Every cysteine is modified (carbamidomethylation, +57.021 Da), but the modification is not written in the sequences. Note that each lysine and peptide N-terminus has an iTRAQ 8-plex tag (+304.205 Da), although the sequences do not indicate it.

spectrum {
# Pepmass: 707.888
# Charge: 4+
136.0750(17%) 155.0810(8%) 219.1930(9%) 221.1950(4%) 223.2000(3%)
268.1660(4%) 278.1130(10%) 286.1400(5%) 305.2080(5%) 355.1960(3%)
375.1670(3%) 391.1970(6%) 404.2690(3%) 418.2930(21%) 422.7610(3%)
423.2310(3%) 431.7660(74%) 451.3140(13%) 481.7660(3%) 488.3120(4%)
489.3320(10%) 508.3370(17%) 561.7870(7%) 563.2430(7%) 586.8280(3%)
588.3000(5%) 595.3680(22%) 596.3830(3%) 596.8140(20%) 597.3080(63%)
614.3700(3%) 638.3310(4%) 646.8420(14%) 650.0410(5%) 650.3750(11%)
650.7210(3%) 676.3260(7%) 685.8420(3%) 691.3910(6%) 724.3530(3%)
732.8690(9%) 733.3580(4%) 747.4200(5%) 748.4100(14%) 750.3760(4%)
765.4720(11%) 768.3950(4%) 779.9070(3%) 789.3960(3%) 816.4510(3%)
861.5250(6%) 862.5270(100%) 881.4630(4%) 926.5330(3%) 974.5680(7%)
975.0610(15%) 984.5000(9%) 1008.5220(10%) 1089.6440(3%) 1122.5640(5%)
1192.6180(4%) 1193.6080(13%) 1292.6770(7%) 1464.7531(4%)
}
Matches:
1. IASNGPYNAVGDLYNIPGLSGK, probability 0.99
Modifications: only the fixed ones; Bonds covered: 11 of 21; Species: Phaeodactylum tricornutum; Neutral mass: 2827.523 Da
Assignments: imm Y (136.0750); int. GP (155.0810); int. IPG (268.1660); int. YN (278.1130); int. GDL (286.1400); tag ion (305.2080); int. PGLS (355.1960); int. PYN (375.1670); int. LYN (391.1970); b1 (418.2930); y6-H2O^2 (422.7610); y6^2 (431.7660); y1 (451.3140); y7^2 (488.3120); b2 (489.3320); y2 (508.3370); y3 (595.3680); b5 (747.4200); y5 (765.4720); y6 (862.5270); y16-NH3^2 (984.5000); y8 (1089.6440); b9 (1192.6180)

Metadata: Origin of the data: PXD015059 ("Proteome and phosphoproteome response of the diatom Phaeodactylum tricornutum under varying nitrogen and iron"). Sample source (organism): Phaeodactylum tricornutum. Sample conditions: material: cells. The protease here was trypsin. The peptides were measured on LTQ Orbitrap Velos.